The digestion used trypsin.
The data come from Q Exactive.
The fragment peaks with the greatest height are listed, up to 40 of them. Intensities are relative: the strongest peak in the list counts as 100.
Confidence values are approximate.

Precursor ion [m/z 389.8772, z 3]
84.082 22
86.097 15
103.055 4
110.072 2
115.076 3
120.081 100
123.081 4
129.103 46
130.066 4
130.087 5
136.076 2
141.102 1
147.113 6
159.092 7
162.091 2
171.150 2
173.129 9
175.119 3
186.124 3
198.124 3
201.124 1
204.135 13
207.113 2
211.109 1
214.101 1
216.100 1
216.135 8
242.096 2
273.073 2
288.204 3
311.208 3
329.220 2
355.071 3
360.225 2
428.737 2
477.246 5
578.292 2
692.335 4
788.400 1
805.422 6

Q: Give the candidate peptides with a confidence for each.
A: FSKLNTSWGK
Confidence: very high

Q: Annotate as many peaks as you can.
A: 147.113 -> y1, 204.135 -> y2, 477.246 -> y4, 578.292 -> y5, 692.335 -> y6, 805.422 -> y7, 129.103 -> y1-H2O, 130.087 -> y1-NH3, 186.124 -> y2-H2O, 788.400 -> y7-NH3, 207.113 -> a2, 198.124 -> int(SK-H2O), 216.100 -> int(NT), 216.135 -> int(SK), 311.208 -> int(SKL-H2O), 329.220 -> int(SKL), 84.082 -> K-NH3 immonium, 86.097 -> L/I immonium, 120.081 -> F immonium, 159.092 -> W immonium

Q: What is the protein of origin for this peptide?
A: Putative Nitrite oxidoreductase, alpha subunit (NITMOv2_4033, A0A0K2GIJ5), residues 299 to 308; it is shared, with other genes numbering 4.

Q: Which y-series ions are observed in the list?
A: y1, y2, y4, y5, y6 and y7.

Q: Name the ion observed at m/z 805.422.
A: The ion at m/z 805.422 is y7, corresponding to the last 7 residues (LNTSWGK), charge 1+.